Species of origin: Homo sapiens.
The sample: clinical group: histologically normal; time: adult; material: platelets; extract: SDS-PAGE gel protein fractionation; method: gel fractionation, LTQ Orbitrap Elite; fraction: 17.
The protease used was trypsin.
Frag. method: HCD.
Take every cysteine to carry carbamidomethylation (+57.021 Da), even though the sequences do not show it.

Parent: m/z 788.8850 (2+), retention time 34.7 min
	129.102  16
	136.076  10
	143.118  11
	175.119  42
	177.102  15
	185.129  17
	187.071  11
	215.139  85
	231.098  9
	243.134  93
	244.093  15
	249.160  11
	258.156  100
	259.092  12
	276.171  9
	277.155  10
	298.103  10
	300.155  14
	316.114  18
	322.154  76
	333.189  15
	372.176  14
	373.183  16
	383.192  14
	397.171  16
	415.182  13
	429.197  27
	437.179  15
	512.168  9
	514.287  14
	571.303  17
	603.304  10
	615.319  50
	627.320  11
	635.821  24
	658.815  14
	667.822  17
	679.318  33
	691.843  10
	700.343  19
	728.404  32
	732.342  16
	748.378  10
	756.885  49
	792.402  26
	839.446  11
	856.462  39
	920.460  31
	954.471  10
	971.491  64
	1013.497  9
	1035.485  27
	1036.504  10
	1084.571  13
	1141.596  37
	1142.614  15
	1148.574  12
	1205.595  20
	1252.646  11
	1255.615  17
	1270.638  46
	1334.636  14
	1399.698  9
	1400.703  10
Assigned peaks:
mz,ion
175.12,y1
322.15,y2
437.18,y3
679.32,y5
792.40,y6
920.46,y7
1035.49,y8
1148.57,y9
1205.60,y10
603.30,y10++
1334.64,y11
667.82,y11++
732.34,y12++
243.13,b2
372.18,b3
429.20,b4
1255.62,b11
258.16,y2-CH4SO
373.18,y3-CH4SO
615.32,y5-CH4SO
728.40,y6-CH4SO
856.46,y7-CH4SO
971.49,y8-CH4SO
1084.57,y9-CH4SO
1141.60,y10-CH4SO
571.30,y10-CH4SO++
1270.64,y11-CH4SO
635.82,y11-CH4SO++
658.82,y11-H2O++
700.34,y12-CH4SO++
215.14,a2
756.89,p-CH4SO++
298.10,internal-EEG-H2O
300.16,internal-EGL
316.11,internal-EEG
415.18,internal-EGLD
Best match: IEEGLDQINKDM[Oxidation]R
Estimated confidence: 99%
Next best: none in contention
Elemental formula: C64H109N19O25S
Bonds covered: 11 of 12
Protein match: Synaptosomal-associated protein 23 (SNAP23, O00161)
Neutral mass: 1575.755 Da
Residues the ladder does not order: N9-K10